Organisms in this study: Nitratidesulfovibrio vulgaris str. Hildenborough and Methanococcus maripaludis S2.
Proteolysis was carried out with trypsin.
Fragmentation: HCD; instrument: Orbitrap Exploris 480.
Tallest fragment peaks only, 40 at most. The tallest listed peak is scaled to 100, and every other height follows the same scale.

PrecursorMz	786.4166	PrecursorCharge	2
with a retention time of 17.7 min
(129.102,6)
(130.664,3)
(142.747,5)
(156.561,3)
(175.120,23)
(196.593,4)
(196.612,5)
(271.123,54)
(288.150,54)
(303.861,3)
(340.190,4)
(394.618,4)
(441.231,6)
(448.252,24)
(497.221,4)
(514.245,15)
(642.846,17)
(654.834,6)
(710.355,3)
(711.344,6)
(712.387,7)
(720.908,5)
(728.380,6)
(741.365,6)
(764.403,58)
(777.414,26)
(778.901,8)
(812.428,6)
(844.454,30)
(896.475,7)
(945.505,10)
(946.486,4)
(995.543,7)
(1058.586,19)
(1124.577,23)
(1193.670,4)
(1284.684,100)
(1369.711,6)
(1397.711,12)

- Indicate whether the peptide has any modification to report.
  None.

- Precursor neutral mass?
  It comes to 1570.819 Da, via (m/z − 1.00728) × 2.

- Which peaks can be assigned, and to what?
  y1 = 175.120 | b2-NH3 = 271.123 | b2 = 288.150 | int. PEL = 340.190 | y4 = 448.252 | b4-NH3 = 497.221 | b4 = 514.245 | y12²⁺ = 642.846 | b12-H2O²⁺ = 654.834 | b6-NH3 = 711.344 | y13-NH3²⁺ = 712.387 | b6 = 728.380 | parent-H2O²⁺ = 777.414 | y8 = 844.454 | b8 = 896.475 | y9 = 945.505 | b9 = 995.543 | y10 = 1058.586 | b10 = 1124.577 | y12 = 1284.684 | a13 = 1369.711 | b13 = 1397.711

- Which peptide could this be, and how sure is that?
  * MRPELTPAVETTAR [0.99]

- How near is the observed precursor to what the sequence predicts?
  We calculate m/z 786.4141, so the error is +3.1 ppm.

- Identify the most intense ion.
  At m/z 1284.684 the ion is y12, which denotes the last 12 residues (PELTPAVETTAR), charge 1+.